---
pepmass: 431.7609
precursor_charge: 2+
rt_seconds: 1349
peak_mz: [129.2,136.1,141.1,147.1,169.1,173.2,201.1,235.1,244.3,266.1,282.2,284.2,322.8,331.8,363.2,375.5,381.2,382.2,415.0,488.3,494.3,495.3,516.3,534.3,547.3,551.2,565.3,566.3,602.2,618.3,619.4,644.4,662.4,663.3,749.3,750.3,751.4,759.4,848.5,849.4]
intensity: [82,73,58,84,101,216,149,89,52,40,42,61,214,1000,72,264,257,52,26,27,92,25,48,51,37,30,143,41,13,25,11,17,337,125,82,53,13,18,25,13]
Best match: LSPALPHK - very high, 99%
Chemical formula: C40H67N11O10
Calculated monoisotopic mass: 861.5072 Da
Error: +0.0 ppm
Share of listed intensity explained: 76%
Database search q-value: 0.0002
Precursor neutral mass: 861.507 Da
Annotated peaks:
  129.2 y(1)-H2O+
  147.1 y(1)+
  173.2 a(2)+
  201.1 b(2)+
  266.1 y(2)-H2O+
  284.2 y(2)+
  331.8 y(6)++
  363.2 y(3)-H2O+
  375.5 y(7)++
  381.2 y(3)+
  382.2 y(3)+ iso1
  494.3 y(4)+
  495.3 y(4)+ iso1
  547.3 y(5)-H2O+
  565.3 y(5)+
  566.3 y(5)+ iso1
  644.4 y(6)-H2O+
  662.4 y(6)+
  663.3 y(6)+ iso1
  749.3 y(7)+

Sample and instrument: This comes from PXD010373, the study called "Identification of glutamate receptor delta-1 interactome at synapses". Species: Mus musculus. Sample conditions: strain: Swiss; material: brain synaptic membrane fraction; time: postnatal day 15; extract: immunoprecipitation, on-bead tryptic digest. Protease: trypsin. Tandem mass spectra were obtained on Orbitrap Fusion Lumos by means of HCD fragmentation. Fragment masses are of low resolution, good to about 0.5 m/z.